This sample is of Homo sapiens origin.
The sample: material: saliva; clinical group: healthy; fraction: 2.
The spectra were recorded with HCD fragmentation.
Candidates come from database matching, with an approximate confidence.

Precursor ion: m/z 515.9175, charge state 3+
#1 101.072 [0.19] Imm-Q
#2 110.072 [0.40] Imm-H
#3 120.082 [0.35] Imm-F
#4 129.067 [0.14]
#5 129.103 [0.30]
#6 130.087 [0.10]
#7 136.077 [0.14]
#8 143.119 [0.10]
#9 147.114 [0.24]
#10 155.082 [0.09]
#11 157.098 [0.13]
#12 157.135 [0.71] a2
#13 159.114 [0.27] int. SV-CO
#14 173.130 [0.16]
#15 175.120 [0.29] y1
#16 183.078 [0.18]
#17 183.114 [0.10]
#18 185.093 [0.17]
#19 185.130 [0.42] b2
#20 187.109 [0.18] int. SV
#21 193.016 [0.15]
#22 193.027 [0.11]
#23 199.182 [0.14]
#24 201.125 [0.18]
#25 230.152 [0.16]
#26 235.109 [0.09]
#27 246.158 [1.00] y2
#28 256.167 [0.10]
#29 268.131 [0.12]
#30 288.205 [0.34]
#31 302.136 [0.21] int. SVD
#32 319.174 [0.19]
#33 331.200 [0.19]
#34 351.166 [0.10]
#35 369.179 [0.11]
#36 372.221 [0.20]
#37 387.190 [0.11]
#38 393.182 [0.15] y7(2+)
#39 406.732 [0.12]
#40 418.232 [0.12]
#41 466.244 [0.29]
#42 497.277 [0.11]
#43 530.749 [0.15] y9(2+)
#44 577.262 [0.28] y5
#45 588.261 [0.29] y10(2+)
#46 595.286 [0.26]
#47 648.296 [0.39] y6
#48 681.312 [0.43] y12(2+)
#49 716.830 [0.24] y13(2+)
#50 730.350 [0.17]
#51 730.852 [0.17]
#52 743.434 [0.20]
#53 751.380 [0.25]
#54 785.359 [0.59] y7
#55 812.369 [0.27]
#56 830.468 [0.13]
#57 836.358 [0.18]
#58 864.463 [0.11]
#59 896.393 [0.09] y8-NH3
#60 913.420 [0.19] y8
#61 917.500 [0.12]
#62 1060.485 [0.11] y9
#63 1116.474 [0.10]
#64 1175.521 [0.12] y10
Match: LASVDFQHASEDAR, probability 0.99
Mods: none
Elemental formula: C65H100N20O24
Intensity explained: 51%
Cleavages seen: 10 of 13
Taxon: Homo sapiens
Observed mass: 1544.731 Da
Order not fixed by the main ion series: S3-V4, S10-D12